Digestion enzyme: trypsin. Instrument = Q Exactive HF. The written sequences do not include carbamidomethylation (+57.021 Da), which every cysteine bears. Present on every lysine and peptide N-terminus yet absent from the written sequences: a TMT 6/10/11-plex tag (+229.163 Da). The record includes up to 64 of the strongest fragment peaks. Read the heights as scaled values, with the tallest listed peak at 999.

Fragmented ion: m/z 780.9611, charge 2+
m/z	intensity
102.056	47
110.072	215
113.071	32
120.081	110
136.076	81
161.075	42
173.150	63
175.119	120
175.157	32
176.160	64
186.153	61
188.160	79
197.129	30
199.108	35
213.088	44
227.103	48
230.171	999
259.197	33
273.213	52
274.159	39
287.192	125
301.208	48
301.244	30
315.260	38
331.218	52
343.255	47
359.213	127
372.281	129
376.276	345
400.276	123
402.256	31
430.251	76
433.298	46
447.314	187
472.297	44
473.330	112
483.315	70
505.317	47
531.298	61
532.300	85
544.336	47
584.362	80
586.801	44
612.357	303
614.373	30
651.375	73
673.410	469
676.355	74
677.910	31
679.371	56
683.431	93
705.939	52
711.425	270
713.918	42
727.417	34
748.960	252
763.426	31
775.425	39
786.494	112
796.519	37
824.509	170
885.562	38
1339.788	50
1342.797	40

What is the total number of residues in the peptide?
The peptide is 10 residues long.

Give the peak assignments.
376.276 y1 +K, 447.314 y2 +A, 673.410 y4 +PE, 786.494 y5 +L, 885.562 y6 +V, 287.192 b1 +G, 400.276 b2 +L, 676.355 b4 +M(ox)E, 775.425 b5 +V, 483.315 b3-CH4SO, 612.357 b4-CH4SO, 711.425 b5-CH4SO, 824.509 b6-CH4SO, 259.197 a1, 372.281 a2, 748.960 precursor-CH4SO^2+, 102.056 imm. E, 230.171 cleaved tag

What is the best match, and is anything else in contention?
GLM(ox)EVLPEAK (confident, 99%)